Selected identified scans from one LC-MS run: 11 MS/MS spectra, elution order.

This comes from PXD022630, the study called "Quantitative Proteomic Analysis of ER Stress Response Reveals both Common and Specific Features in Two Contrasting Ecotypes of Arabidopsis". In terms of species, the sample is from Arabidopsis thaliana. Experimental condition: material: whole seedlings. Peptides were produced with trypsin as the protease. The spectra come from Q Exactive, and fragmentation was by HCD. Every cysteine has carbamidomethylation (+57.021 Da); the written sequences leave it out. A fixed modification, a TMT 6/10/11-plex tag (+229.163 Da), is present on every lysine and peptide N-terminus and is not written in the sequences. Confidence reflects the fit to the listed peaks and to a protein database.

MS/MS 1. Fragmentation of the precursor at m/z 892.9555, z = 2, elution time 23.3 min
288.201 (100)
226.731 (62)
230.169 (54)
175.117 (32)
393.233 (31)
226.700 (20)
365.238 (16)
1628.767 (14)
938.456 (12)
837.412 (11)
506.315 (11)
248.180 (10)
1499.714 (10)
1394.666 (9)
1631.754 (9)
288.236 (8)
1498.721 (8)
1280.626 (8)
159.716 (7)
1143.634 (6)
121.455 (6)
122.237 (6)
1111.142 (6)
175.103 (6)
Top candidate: YICGNTLTETDIR
How sure: 99%
Other possibilities: none found
Monoisotopic mass: 1783.8977 Da | Precursor mass error: -0.7 ppm
Ion assignments:
- y1, 175.117
- y2, 288.201
- b1, 393.233
- b2, 506.315
- b5, 837.412
- b6, 938.456
- a1, 365.238
- intact tag, 230.169

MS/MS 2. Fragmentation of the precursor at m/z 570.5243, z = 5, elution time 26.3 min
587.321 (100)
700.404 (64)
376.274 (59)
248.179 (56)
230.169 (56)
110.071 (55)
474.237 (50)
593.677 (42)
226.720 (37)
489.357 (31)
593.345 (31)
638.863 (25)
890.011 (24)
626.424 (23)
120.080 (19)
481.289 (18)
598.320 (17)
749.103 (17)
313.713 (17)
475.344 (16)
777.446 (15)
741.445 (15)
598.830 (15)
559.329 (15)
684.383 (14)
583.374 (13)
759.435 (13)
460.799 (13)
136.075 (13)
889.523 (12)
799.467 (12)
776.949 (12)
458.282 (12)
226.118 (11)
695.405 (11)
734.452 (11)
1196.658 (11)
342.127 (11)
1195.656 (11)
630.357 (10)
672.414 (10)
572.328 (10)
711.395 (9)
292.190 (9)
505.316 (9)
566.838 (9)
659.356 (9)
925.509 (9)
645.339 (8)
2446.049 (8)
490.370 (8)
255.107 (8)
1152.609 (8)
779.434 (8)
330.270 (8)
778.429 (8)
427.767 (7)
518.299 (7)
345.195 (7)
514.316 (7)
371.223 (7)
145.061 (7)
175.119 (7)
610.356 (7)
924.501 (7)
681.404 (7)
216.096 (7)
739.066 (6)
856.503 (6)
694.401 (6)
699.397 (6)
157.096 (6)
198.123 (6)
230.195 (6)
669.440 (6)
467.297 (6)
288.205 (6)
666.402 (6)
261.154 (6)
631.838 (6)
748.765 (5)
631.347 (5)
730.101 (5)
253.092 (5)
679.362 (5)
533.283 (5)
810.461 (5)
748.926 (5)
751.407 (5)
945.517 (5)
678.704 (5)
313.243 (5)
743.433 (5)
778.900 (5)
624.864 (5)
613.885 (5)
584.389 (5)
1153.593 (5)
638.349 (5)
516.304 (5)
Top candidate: DELIVGSQPQKPEDIDHLK
How sure: 99%
Other possibilities: none found
Monoisotopic mass: 2847.5951 Da | Precursor mass error: -3.5 ppm
Ion assignments:
- y1, 376.274
- y2, 489.357
- y3, 626.424
- y3++, 313.713
- y4, 741.445
- y4++, 371.223
- y5++, 427.767
- y8, 1195.656
- y8++, 598.320
- y9++, 776.949
- y9+++, 518.299
- y11++, 889.523
- y11+++, 593.345
- b1, 345.195
- b2, 474.237
- b3, 587.321
- b4, 700.404
- b5, 799.467
- b6, 856.503
- b7-H2O, 925.509
- a3, 559.329
- a4, 672.414
- internal GS, 145.061
- internal VG, 157.096
- internal QP-CO, 198.123
- internal SQ, 216.096
- internal QP, 226.118
- internal DH, 253.092
- internal PED, 342.127
- internal PQK, 583.374
- internal PQKPED, 924.501
- immonium H, 110.071
- intact tag, 230.169
- y11+++ 13C, 593.677
- y8++ 13C, 598.830
- y9++ 13C, 777.446
- y11++ 13C, 890.011
- y8 13C, 1196.658

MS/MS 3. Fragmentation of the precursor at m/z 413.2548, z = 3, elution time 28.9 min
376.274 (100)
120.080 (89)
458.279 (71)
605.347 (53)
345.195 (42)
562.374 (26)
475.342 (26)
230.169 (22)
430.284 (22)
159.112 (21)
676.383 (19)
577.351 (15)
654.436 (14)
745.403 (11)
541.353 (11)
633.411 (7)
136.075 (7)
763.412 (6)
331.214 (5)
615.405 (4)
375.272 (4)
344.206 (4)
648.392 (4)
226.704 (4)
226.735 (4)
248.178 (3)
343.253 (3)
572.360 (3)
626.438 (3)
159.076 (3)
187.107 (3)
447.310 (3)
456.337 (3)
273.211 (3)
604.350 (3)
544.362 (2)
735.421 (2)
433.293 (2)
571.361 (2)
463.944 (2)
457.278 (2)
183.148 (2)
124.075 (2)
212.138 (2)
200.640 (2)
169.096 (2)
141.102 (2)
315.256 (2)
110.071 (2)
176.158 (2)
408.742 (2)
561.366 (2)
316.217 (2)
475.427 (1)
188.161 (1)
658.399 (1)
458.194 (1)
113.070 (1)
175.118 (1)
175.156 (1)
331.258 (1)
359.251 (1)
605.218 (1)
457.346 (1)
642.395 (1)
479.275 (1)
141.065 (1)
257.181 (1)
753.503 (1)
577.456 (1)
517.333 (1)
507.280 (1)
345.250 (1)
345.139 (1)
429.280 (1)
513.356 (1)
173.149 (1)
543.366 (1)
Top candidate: DLFASVK
How sure: 99%
Other possibilities: none found
Monoisotopic mass: 1236.7484 Da | Precursor mass error: -4.7 ppm | Taxon: Arabidopsis thaliana
Ion assignments:
- y1, 376.274
- y2, 475.342
- y3, 562.374
- y4, 633.411
- b1, 345.195
- b2, 458.279
- b3, 605.347
- b4, 676.383
- b5, 763.412
- y1-NH3, 359.251
- y3-H2O, 544.362
- y4-H2O, 615.405
- b5-H2O, 745.403
- a2, 430.284
- a3, 577.351
- a4, 648.392
- a5, 735.421
- internal AS-H2O, 141.065
- internal AS, 159.076
- internal SV-CO, 159.112
- internal SV-H2O, 169.096
- internal SV, 187.107
- immonium F, 120.080
- intact tag, 230.169

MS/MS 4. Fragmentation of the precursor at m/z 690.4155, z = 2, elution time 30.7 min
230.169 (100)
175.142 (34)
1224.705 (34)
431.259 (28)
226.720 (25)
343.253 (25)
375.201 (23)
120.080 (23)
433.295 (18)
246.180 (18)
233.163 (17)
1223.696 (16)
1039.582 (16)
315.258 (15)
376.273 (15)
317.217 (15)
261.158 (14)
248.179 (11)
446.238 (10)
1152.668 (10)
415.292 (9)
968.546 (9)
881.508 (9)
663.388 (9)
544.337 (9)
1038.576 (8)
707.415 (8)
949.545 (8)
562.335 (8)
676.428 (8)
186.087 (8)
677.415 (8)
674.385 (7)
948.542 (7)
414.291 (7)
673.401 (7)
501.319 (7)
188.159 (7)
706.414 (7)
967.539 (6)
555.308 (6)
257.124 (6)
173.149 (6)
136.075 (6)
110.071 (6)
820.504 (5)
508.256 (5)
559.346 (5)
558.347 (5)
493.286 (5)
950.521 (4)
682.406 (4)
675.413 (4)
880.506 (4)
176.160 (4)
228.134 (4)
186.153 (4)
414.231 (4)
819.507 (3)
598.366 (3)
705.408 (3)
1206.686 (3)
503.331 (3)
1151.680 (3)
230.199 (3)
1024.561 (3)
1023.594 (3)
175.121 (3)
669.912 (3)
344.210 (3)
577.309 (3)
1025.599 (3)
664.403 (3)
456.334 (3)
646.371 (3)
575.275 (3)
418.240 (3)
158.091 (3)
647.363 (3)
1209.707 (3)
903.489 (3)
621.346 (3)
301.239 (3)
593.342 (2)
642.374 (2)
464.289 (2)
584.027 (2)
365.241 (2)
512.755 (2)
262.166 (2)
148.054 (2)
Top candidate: LASGFLEGK
How sure: 99%
Other possibilities: none found
Monoisotopic mass: 1378.8226 Da | Precursor mass error: -4.5 ppm
Ion assignments:
- y1, 376.273
- y2, 433.295
- y3, 562.335
- y4, 675.413
- b1, 343.253
- b2, 414.291
- b3, 501.319
- b4, 558.347
- b5, 705.408
- y3-H2O, 544.337
- y6-H2O++, 431.259
- y7-H2O, 948.542
- a1, 315.258
- a5, 677.415
- immonium F, 120.080
- intact tag, 230.169
- y7-H2O 13C, 949.545

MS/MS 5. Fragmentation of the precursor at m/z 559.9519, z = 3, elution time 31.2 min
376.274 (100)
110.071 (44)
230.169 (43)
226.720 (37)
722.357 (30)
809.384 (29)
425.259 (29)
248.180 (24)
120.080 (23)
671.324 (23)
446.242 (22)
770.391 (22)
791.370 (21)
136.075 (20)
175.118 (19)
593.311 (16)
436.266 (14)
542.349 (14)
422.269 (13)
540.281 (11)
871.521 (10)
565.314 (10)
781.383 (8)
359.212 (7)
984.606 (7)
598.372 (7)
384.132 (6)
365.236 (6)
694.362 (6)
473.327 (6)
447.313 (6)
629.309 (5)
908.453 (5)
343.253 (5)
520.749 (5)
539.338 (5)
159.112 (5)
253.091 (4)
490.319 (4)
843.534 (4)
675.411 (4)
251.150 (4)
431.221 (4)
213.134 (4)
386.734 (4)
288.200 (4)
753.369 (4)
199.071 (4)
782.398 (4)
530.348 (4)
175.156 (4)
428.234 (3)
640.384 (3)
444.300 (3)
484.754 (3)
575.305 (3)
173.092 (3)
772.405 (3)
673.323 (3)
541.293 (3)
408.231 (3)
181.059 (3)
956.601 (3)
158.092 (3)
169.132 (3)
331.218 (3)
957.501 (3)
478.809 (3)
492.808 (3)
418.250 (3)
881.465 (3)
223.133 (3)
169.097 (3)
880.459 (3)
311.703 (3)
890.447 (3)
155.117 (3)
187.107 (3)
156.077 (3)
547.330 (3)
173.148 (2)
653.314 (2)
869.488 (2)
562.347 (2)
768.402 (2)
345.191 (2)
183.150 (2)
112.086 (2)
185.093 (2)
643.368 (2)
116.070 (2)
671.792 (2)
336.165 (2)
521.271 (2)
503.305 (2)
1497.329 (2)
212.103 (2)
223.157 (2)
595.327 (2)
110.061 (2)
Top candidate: ESFESVVMDHLR
How sure: 99%
Other possibilities: none found
Monoisotopic mass: 1676.8395 Da | Precursor mass error: -3.3 ppm
Ion assignments:
- y1, 175.118
- y2, 288.200
- y3, 425.259
- y3++, 213.134
- y4, 540.281
- y5, 671.324
- y5++, 336.165
- y6, 770.391
- b1, 359.212
- b2, 446.242
- b3, 593.311
- b4, 722.357
- b5, 809.384
- b6, 908.453
- y1-NH3, 158.092
- y3-NH3, 408.231
- y5-H2O, 653.314
- y6-NH3, 753.369
- b2-H2O, 428.234
- b3-H2O, 575.305
- b5-H2O, 791.370
- b6-H2O, 890.447
- a1, 331.218
- a2, 418.250
- a3, 565.314
- a4, 694.362
- a5, 781.383
- a6, 880.459
- internal SV-CO, 159.112
- internal SV-H2O, 169.097
- internal SV, 187.107
- internal HL-CO, 223.157
- internal HL, 251.150
- internal DH, 253.091
- internal MDH, 384.132
- immonium H, 110.071
- immonium R-NH3, 112.086
- immonium F, 120.080
- intact tag, 230.169
- y4 13C, 541.293
- a5 13C, 782.398
- a6 13C, 881.465

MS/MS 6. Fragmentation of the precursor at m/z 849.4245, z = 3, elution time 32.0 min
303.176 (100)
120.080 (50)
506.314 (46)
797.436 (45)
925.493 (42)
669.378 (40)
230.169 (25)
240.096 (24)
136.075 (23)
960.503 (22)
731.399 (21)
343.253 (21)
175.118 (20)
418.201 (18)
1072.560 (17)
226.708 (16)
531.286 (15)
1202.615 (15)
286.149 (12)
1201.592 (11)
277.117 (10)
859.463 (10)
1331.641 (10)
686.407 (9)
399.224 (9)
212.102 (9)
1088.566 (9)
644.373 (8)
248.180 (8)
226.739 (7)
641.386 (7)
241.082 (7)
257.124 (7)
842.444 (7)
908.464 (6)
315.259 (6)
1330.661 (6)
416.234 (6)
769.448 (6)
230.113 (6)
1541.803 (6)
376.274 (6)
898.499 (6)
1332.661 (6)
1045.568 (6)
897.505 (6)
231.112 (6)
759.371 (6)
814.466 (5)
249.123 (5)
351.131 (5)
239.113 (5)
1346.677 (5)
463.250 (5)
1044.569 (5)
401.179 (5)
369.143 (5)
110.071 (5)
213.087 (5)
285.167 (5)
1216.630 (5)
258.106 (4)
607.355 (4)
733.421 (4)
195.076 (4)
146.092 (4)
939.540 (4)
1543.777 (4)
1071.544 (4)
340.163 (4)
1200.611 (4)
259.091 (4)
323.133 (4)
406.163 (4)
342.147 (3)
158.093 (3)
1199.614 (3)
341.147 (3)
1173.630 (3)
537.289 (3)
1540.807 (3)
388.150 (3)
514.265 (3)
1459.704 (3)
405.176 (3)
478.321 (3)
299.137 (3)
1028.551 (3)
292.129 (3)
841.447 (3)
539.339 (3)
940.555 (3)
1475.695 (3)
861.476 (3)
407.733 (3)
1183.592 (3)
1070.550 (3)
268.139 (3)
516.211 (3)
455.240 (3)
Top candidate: IYYQQFEEQQTQSLIDQR
How sure: 99%
Other possibilities: none found
Monoisotopic mass: 2545.2652 Da | Precursor mass error: -5.3 ppm
Ion assignments:
- y1, 175.118
- y2, 303.176
- y3, 418.201
- y4, 531.286
- y5, 644.373
- y6, 731.399
- y7, 859.463
- y8, 960.503
- y9, 1088.566
- y10, 1216.630
- b1, 343.253
- b2, 506.314
- b3, 669.378
- b4, 797.436
- b5, 925.493
- b6, 1072.560
- b7, 1201.592
- y1-NH3, 158.093
- y2-H2O, 285.167
- y2-NH3, 286.149
- y3-NH3, 401.179
- y4-NH3, 514.265
- y7-H2O, 841.447
- y9-H2O, 1070.550
- y9-NH3, 1071.544
- b5-NH3, 908.464
- b7-H2O, 1183.592
- a1, 315.259
- a2, 478.321
- a3, 641.386
- a4, 769.448
- a5, 897.505
- a6, 1044.569
- internal QT-H2O, 212.102
- internal QT, 230.113
- internal EQ-H2O, 240.096
- internal EE-H2O, 241.082
- internal FE-CO, 249.123
- internal QQ, 257.124
- internal EQ, 258.106
- internal EE, 259.091
- internal FE, 277.117
- internal YQ, 292.129
- internal FEE-H2O, 388.150
- internal QFE, 405.176
- internal FEE, 406.163
- immonium F, 120.080
- immonium Y, 136.075
- intact tag, 230.169
- a5 13C, 898.499
- a6 13C, 1045.568
- b7 13C, 1202.615

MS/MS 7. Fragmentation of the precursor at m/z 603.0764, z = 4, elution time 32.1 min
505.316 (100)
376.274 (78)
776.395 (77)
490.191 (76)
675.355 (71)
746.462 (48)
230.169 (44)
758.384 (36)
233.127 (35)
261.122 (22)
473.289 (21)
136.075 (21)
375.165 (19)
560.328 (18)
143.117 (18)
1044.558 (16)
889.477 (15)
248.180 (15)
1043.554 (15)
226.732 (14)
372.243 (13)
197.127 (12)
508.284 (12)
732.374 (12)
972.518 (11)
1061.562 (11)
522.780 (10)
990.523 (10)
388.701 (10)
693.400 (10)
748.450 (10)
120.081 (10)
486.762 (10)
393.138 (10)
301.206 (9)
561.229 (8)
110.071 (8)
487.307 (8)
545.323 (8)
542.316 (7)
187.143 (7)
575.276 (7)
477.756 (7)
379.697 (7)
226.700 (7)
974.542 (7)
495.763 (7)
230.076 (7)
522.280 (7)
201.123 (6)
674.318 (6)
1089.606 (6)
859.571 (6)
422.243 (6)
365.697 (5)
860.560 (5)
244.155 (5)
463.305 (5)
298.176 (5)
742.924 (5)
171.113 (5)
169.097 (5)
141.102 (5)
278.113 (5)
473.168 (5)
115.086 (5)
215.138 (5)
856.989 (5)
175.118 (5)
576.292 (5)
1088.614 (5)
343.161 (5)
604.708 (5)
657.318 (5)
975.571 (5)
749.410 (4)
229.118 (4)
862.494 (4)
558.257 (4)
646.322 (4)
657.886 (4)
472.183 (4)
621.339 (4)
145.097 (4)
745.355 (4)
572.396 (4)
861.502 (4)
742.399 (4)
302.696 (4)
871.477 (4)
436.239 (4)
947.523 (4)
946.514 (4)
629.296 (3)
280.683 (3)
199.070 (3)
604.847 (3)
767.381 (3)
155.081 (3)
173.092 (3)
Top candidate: AATSDTLTAPYNDIAAVEK
How sure: 99%
Other possibilities: none found
Monoisotopic mass: 2408.2841 Da | Precursor mass error: -3.1 ppm
Ion assignments:
- y1, 376.274
- y2, 505.316
- y3++, 302.696
- y5, 746.462
- y8, 1088.614
- b1, 301.206
- b2, 372.243
- b3, 473.289
- b4, 560.328
- b5, 675.355
- b6, 776.395
- b7, 889.477
- b8, 990.523
- b9, 1061.562
- y2-H2O, 487.307
- y2-H2O++, 244.155
- b4-H2O, 542.316
- b6-H2O, 758.384
- b7-H2O, 871.477
- b8-H2O, 972.518
- b9-H2O, 1043.554
- internal AP-CO, 141.102
- internal AV-CO, 143.117
- internal AT-CO, 145.097
- internal AT-H2O, 155.081
- internal AP, 169.097
- internal AV, 171.113
- internal AT, 173.092
- internal TL-CO, 187.143
- internal TL-H2O, 197.127
- internal DI-CO, 201.123
- internal TL, 215.138
- internal DI, 229.118
- internal ND, 230.076
- internal PY-CO, 233.127
- internal PY, 261.122
- internal YN, 278.113
- internal NDI, 343.161
- internal PYN, 375.165
- internal YND, 393.138
- internal PYND, 490.191
- internal PYNDIA, 674.318
- immonium Y, 136.075
- intact tag, 230.169
- b9-H2O 13C, 1044.558
- y8 13C, 1089.606

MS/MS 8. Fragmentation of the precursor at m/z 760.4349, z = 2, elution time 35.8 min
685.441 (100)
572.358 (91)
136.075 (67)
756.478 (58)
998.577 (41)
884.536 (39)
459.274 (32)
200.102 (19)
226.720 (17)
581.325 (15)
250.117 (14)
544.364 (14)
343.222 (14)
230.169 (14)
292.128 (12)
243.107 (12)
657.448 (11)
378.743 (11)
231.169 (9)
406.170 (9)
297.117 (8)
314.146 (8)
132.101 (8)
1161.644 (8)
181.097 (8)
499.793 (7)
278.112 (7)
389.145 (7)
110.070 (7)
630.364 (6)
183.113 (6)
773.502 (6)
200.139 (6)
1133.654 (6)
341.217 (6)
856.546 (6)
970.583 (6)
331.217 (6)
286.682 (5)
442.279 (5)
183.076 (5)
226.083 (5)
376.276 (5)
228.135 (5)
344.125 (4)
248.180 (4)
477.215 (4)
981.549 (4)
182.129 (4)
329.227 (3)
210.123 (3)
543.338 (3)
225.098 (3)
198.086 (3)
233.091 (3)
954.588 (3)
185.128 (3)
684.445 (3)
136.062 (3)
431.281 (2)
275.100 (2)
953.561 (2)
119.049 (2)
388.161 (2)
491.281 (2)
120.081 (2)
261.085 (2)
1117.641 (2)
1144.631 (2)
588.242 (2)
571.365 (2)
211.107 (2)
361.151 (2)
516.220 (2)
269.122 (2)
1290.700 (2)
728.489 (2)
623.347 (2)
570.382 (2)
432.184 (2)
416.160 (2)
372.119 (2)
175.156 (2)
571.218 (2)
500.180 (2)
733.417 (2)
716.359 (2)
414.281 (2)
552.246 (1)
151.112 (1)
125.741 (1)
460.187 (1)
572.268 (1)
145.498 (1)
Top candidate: TQLIAQNYQVI
How sure: 99%
Other possibilities: none found
Monoisotopic mass: 1518.8609 Da | Precursor mass error: -3.7 ppm
Ion assignments:
- y1, 132.101
- y2, 231.169
- b1, 331.217
- b2, 459.274
- b3, 572.358
- b4, 685.441
- b5, 756.478
- b6, 884.536
- b7, 998.577
- b8, 1161.644
- y3-H2O, 341.217
- b7-NH3, 981.549
- a2, 431.281
- a3, 544.364
- a4, 657.448
- a5, 728.489
- a6, 856.546
- a7, 970.583
- a8, 1133.654
- internal IA, 185.128
- internal AQ, 200.102
- internal QV-CO, 200.139
- internal QV, 228.135
- internal QN, 243.107
- internal NY-CO, 250.117
- internal NY, 278.112
- internal YQ, 292.128
- internal AQN, 314.146
- internal QNY, 406.170
- immonium Y, 136.075
- intact tag, 230.169

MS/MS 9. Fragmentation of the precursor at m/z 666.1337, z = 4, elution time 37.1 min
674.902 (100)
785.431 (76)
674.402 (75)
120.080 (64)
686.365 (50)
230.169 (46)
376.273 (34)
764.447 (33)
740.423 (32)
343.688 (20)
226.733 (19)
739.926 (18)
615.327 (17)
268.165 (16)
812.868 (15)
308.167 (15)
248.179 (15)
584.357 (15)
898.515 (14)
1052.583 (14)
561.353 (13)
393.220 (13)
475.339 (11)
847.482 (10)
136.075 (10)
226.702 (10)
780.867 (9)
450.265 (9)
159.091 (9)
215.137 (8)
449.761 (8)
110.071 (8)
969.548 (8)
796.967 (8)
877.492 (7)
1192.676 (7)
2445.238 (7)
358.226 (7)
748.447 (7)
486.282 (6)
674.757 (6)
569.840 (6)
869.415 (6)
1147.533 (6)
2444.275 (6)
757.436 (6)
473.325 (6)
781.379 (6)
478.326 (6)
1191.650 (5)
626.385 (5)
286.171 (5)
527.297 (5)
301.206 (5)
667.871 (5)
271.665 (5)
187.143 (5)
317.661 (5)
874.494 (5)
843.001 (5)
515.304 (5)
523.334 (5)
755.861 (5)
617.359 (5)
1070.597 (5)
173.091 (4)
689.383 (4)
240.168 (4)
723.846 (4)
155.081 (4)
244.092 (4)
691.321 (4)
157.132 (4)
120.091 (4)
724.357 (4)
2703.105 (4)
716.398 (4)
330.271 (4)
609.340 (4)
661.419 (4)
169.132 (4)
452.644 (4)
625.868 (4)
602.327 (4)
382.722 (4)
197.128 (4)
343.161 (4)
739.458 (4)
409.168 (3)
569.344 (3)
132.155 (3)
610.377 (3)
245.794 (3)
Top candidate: QQEAVLATLMPEKPGSFK
How sure: 99%
Other possibilities: none found
Monoisotopic mass: 2660.5180 Da | Precursor mass error: -4.6 ppm
Ion assignments:
- y1, 376.273
- y2, 523.334
- y3, 610.377
- y5, 764.447
- y5++, 382.722
- y6++, 561.353
- y7++, 625.868
- y8++, 674.402
- y9++, 739.926
- b1, 358.226
- b2, 486.282
- b3, 615.327
- b4, 686.365
- b5, 785.431
- b6, 898.515
- b7, 969.548
- b8, 1070.597
- y7-NH3++, 617.359
- b8-H2O, 1052.583
- a5, 757.436
- internal PG, 155.081
- internal AT, 173.091
- internal TL-CO, 187.143
- internal TL-H2O, 197.128
- internal TL, 215.137
- internal LAT-H2O, 268.165
- internal LAT, 286.171
- internal PEK, 584.357
- immonium F, 120.080
- intact tag, 230.169
- y8++ 13C, 674.902
- y9++ 13C, 740.423

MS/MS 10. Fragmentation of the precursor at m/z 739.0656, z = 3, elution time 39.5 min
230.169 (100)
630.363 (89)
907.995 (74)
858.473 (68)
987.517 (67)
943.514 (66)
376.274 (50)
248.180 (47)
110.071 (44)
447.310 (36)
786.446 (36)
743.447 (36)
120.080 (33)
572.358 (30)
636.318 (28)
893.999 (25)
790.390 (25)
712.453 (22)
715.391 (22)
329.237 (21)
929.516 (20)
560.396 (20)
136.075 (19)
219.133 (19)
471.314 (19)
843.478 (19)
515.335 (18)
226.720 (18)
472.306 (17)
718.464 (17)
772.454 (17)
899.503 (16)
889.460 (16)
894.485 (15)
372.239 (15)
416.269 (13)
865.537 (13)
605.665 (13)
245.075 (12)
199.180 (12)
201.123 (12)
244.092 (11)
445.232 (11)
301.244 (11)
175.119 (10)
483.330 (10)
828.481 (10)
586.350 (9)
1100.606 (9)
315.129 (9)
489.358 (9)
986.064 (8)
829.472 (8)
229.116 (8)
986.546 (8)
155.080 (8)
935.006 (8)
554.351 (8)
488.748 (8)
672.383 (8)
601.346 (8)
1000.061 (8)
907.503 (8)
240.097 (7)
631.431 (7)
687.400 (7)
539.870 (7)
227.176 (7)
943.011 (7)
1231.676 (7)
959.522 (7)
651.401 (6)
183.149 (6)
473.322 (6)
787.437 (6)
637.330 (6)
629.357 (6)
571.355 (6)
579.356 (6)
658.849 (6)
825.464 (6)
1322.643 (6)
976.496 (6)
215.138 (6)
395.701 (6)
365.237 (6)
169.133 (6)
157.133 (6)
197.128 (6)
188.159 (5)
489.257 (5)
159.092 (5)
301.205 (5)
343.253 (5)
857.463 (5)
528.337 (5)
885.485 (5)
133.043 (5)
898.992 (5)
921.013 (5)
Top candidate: M[+15.9949]ASTPGVSCTLFSALAK
How sure: 99%
Other possibilities: none found
Monoisotopic mass: 2214.1794 Da | Precursor mass error: -2.0 ppm
Ion assignments:
- y1, 376.274
- y2, 447.310
- y3, 560.396
- y4, 631.431
- y5, 718.464
- y6, 865.537
- b4, 636.318
- b6, 790.390
- b7, 889.460
- b8, 976.496
- b7-CH4SO, 825.464
- immonium F, 120.080
- immonium C(cam), 133.043
- intact tag, 230.169
- b4 13C, 637.330
Likely interfering peptide: VSVDLDELNKNEALLS/3 at m/z 739.75, with y2 219.133, b2 416.269, b3 515.335, b4 630.363, b5 743.447, b6 858.473, b7 987.517, b8 1100.606

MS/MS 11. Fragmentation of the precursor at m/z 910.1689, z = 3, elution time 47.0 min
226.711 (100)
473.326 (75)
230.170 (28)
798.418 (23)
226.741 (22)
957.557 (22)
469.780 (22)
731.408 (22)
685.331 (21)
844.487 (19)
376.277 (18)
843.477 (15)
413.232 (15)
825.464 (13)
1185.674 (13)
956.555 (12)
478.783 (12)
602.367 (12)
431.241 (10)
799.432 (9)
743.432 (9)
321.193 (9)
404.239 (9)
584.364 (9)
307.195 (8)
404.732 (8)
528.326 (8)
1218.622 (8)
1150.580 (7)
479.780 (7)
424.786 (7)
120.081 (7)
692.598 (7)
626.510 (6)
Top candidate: SNPITTIVEVNLSGETLEEPK
How sure: 90%
Other possibilities: none found
Monoisotopic mass: 2727.4948 Da | Precursor mass error: -3.6 ppm
Ion assignments:
- y1, 376.277
- y2, 473.326
- y3, 602.367
- y4, 731.408
- y5, 844.487
- y9, 1218.622
- b2, 431.241
- b6, 843.477
- b7, 956.555
- y3-H2O, 584.364
- b2-H2O, 413.232
- b6-H2O, 825.464
- intact tag, 230.170